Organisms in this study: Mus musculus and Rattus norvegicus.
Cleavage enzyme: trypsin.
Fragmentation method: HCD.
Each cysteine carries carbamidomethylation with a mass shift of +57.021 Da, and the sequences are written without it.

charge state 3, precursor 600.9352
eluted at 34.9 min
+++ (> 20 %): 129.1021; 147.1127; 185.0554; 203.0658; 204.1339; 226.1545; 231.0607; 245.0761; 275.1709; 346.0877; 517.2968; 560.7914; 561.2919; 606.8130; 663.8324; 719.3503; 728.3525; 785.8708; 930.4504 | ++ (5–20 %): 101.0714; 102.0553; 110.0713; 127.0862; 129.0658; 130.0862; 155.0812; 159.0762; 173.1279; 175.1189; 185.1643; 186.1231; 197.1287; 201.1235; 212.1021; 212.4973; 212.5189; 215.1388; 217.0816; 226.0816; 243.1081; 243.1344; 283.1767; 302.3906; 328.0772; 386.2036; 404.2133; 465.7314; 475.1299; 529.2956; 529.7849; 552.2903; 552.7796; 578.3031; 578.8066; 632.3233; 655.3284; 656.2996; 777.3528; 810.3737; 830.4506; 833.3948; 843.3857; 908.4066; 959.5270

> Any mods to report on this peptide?
No, none to report.

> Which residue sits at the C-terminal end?
The residue is lysine (K).

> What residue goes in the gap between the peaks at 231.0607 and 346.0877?
Between the peaks lies a gap of 115.0270, matching aspartate (D), for which the residue mass is 115.0269.

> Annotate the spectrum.
147.1127 y1 +K, 204.1339 y2 +G, 275.1709 y3 +A, 404.2133 y4 +E, 517.2968 y5 +L, 632.3233 y6 +D, 719.3503 y7 +S, 833.3948 y8 +N, 930.4504 y9 +P, 465.7314 y9^2, 578.3031 y11^2 +PK, 606.8130 y12^2 +G, 663.8324 y13^2 +N, 728.3525 y14^2 +E, 785.8708 y15^2 +D, 843.3857 y16^2 +D, 231.0607 b2 +DD, 346.0877 b3 +D, 475.1299 b4 +E, 129.1021 y1-H2O, 130.0862 y1-NH3, 186.1231 y2-H2O, 386.2036 y4-H2O, 777.3528 y15-NH3^2, 328.0772 b3-H2O, 203.0658 a2, 101.0714 internal-AG-CO, 127.0862 internal-GP-CO, 129.0658 internal-AG, 155.0812 internal-GP, 212.1021 internal-PN, 215.1388 internal-LE-CO, 217.0816 internal-DE-CO, 226.1545 internal-PK, 243.1344 internal-LE, 245.0761 internal-DE, 283.1767 internal-GPK, 102.0553 E immonium, 578.8066 y11^2 iso1

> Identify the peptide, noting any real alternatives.
1. DDDENGPKPNSDLEAGK (confidence 0.99)

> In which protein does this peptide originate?
Sodium channel protein type 1 subunit alpha (Scn1a, A2APX8, Mus musculus), residues 43 to 59 (shared; other genes: 2).